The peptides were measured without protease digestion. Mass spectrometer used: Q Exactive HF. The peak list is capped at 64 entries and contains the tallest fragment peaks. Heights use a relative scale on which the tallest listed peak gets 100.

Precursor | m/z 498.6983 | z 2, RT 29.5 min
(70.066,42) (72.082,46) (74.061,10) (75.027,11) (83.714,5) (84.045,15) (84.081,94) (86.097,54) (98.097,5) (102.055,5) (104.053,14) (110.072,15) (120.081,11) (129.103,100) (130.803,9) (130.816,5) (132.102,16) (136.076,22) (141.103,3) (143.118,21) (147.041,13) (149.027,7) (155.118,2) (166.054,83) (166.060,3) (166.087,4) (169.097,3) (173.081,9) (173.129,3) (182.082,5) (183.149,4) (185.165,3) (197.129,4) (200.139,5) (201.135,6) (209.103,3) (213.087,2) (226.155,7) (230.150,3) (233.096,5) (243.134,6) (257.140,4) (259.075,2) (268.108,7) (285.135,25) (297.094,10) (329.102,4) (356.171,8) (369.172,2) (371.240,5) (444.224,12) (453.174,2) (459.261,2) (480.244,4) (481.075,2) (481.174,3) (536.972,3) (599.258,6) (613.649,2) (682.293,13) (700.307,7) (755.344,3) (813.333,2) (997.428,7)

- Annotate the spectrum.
  166.054 y1+ +M(ox), 297.094 y2+ +M, 285.135 b2+ +FH, 356.171 b3+ +A, 599.258 b6+ +GGE, 700.307 b7+ +T, 233.096 y2-CH4SO+, 682.293 b7-H2O+, 813.333 b8-H2O+, 257.140 a2+, 74.061 immonium T, 84.045 immonium E-H2O, 102.055 immonium E, 104.053 immonium M, 110.072 immonium H, 120.081 immonium F

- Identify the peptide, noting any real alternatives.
  FHAGGETMM(ox) (prob. 99%)

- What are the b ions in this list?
  b2, b3, b6 and b7.

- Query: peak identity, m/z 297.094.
  The peak at m/z 297.094 comes from y2+, that is, the last 2 residues (MM), charge 1+.

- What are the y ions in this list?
  y1 and y2.

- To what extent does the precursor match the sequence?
  Taking 498.6993 as the calculated m/z, the error equals -2.0 ppm.